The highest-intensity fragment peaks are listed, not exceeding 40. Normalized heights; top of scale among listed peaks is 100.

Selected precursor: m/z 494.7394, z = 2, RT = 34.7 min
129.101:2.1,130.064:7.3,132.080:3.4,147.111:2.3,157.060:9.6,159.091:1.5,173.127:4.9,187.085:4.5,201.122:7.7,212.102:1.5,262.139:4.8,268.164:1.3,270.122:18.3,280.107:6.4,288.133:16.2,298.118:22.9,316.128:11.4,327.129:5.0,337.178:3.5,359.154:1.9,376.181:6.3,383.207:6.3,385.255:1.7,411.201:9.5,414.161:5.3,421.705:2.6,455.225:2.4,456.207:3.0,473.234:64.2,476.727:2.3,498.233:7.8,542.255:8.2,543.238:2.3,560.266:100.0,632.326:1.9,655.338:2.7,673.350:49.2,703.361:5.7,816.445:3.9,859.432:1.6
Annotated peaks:
147.111,y1
262.139,y2
376.181,y3
473.234,y4
560.266,y5
673.350,y6
337.178,y6(2+)
859.432,y7
316.128,b2
129.101,y1-H2O
359.154,y3-NH3
455.225,y4-H2O
456.207,y4-NH3
542.255,y5-H2O
543.238,y5-NH3
655.338,y6-H2O
421.705,y7-NH3(2+)
298.118,b2-H2O
411.201,b3-H2O
498.233,b4-H2O
288.133,a2
173.127,internal IS-CO
201.122,internal IS
212.102,internal PN
327.129,internal PND
414.161,internal SPND
159.091,W immonium
Plausible peptides:
1. EWISPNDK (99%)
Mods: none; Molecular formula: C44H65N11O15; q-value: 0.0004; Source protein: Ubiquitin-like domain-containing protein (FGENESH: predicted gene_18.84, A0A0K3CS56); Observed mass: 987.464 Da; Residues the ladder does not order: none

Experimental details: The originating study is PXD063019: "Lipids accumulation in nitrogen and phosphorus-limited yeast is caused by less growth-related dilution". The study covers Yarrowia lipolytica and Rhodotorula toruloides. The sample: strain: IFO0880; material: cells; method: label-free data-dependent acquisition, Orbitrap Fusion Lumos. Digested with trypsin. Method used for fragmentation: HCD.